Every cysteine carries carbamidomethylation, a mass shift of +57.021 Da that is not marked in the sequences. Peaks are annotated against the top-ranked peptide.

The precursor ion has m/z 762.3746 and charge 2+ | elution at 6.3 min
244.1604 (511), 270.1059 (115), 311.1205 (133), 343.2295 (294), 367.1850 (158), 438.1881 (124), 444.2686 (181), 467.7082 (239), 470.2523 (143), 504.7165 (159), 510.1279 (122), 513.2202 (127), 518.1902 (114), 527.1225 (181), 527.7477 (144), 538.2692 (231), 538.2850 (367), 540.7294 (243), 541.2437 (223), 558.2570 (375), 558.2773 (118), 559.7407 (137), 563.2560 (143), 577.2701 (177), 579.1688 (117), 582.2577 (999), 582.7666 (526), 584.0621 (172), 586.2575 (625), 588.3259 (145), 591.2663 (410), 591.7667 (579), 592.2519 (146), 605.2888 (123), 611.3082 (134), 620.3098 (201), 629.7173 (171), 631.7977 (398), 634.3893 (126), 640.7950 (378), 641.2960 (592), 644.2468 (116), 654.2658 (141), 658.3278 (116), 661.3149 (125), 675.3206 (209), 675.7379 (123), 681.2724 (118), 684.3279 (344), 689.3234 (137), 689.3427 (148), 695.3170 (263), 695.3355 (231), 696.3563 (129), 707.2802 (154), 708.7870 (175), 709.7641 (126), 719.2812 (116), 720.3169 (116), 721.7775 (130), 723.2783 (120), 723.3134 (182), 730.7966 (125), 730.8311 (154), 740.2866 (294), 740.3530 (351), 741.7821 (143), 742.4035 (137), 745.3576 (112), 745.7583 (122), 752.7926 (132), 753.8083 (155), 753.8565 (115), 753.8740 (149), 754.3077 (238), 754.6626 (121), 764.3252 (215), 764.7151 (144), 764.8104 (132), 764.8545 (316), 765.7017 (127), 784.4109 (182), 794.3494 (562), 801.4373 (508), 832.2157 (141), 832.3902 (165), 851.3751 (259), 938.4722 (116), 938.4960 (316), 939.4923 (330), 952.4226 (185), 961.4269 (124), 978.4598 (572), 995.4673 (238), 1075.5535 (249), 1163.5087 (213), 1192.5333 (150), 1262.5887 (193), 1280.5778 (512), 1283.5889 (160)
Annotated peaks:
244.1604	y2
343.2295	y3
444.2686	y4
467.7082	b9-H2O²⁺
538.2850	y10²⁺
558.2570	a5
582.2577	b11-H2O²⁺
586.2575	b5
591.2663	b11²⁺
591.7667	b11²⁺ iso1
611.3082	y11-NH3²⁺
631.7977	b12-H2O²⁺
640.7950	b12²⁺
641.2960	b12²⁺ iso1
675.3206	y12-H2O²⁺
684.3279	y12²⁺
689.3234	b13²⁺
695.3170	a6
723.3134	b6
753.8740	parent-NH3²⁺
784.4109	y8-NH3
794.3494	b7
801.4373	y8
851.3751	b8
938.4960	y9
939.4923	y9 iso1
952.4226	b9
1075.5535	y10
1163.5087	b11-H2O
1262.5887	b12-H2O
1280.5778	b12
Peptide: GVEYHHAGTQTVPK
Reliability: 99%
Other contenders: none close
Elemental formula: C67H102N20O21
Intensity explained: 49%
Precursor neutral mass: 1522.735 Da
Stretches of unproven order: G1-V2, E3-Y4

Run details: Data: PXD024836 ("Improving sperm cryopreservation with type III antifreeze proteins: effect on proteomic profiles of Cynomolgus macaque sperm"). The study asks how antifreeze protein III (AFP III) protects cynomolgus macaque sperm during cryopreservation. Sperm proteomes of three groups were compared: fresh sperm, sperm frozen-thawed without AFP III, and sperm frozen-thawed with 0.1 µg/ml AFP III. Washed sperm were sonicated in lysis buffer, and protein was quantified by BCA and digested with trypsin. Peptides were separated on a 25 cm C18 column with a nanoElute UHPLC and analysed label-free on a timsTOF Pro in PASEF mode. Recorded for this sample: organism: Macaca fascicularis; material: sperm. Enzyme used for proteolysis: trypsin. Instrument of acquisition: timsTOF Pro.